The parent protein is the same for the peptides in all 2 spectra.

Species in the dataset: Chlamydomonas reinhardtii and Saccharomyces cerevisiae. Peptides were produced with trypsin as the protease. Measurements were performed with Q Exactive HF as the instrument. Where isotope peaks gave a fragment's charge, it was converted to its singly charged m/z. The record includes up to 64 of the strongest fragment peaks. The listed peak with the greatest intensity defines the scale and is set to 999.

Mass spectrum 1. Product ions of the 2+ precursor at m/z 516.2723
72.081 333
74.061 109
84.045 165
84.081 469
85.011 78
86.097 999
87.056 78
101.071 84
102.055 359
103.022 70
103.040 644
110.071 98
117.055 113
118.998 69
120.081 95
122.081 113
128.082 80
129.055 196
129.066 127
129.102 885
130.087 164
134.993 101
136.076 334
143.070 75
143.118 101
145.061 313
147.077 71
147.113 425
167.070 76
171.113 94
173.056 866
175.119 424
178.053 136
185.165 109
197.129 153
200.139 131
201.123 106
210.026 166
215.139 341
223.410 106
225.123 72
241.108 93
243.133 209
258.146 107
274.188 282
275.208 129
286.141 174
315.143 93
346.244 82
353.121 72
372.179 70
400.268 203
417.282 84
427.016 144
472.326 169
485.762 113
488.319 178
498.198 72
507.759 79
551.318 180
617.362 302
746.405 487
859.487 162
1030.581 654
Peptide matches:
#1 [+43.0058]-EIEEAAAKK (fairly confident)
Identified fragments: 84.045 [immonium E-H2O] | 84.081 [immonium K-NH3] | 86.097 [immonium L/I] | 102.055 [immonium E] | 129.102 [y1-H2O] | 130.087 [y1-NH3] | 145.061 [a1] | 147.113 [y1] | 173.056 [b1] | 258.146 [a2] | 275.208 [y2] | 286.141 [b2] | 346.244 [y3] | 372.179 [IEE internal] | 417.282 [y4] | 488.319 [y5] | 507.759 [precursor-NH3^2] | 617.362 [y6] | 746.405 [y7] | 859.487 [y8]

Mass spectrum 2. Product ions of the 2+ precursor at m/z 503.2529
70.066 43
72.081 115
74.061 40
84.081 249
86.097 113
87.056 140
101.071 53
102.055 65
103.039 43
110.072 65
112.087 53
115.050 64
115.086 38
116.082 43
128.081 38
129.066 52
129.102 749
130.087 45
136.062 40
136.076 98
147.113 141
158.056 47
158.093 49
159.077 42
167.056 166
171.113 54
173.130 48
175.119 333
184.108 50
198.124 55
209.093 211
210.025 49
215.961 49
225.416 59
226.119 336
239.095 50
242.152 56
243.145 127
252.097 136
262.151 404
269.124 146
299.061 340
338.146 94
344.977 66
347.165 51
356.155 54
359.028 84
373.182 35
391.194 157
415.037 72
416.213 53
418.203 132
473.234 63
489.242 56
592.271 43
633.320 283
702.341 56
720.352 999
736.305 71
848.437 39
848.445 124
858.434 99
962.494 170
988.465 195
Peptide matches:
#1 [+43.0058]-NKSELESR (fairly confident)
Identified fragments: 84.081 [immonium K-NH3] | 86.097 [immonium L/I] | 87.056 [immonium N] | 102.055 [immonium E] | 112.087 [immonium R-NH3] | 158.056 [b1] | 158.093 [y1-NH3] | 175.119 [y1] | 262.151 [y2] | 269.124 [b2-NH3] | 356.155 [b3-NH3] | 373.182 [b3] | 391.194 [y3] | 416.213 [y7-NH3^2] | 633.320 [y5] | 702.341 [y6-H2O] | 720.352 [y6] | 848.445 [y7]

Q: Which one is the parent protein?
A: Eukaryotic translation initiation factor 3 subunit A (RPG1, P38249, Saccharomyces cerevisiae).

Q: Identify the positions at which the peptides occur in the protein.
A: NKSELESR (708-715), EIEEAAAKK (859-867).

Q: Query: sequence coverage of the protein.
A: Coverage: 17 of 964 residues, 2%.